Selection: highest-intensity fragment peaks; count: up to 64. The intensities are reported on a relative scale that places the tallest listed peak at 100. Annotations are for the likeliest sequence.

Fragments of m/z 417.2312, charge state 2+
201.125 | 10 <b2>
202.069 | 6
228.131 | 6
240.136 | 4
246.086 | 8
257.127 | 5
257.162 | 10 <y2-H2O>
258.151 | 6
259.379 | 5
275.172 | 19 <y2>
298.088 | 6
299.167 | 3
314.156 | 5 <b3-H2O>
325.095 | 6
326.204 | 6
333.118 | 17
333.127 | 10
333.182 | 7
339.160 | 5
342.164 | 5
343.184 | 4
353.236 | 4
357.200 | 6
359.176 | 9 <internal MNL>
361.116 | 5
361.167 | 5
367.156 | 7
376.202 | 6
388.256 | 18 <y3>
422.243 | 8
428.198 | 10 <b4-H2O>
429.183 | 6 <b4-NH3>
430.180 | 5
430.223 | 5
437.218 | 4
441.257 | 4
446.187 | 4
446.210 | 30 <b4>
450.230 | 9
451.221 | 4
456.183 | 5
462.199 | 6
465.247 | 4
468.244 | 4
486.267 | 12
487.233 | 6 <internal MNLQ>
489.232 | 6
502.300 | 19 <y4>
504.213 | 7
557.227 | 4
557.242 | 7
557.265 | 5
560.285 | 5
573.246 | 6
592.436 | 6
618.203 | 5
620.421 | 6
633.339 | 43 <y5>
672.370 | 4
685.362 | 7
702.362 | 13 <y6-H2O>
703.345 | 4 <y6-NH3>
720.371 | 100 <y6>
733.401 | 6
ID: ISMNLQK (0.99)
Calculated mass: 832.4477 Da | Bonds covered: 5 of 6 | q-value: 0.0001 | From protein: Biosynthetic peptidoglycan transglycosylase (mtgA, A0A1M5TH98) | Protein positions: 93-99 | Species: Flavobacterium johnsoniae | Neutral mass: 832.448 Da | Residues the ladder does not order: Q6-K7

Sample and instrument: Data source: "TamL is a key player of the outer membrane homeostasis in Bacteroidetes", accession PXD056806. Origin (species): Flavobacterium johnsoniae. Recorded for this sample: medium: CYE medium. Proteins were subjected to digestion with trypsin. Measurements were performed with timsTOF Pro as the instrument.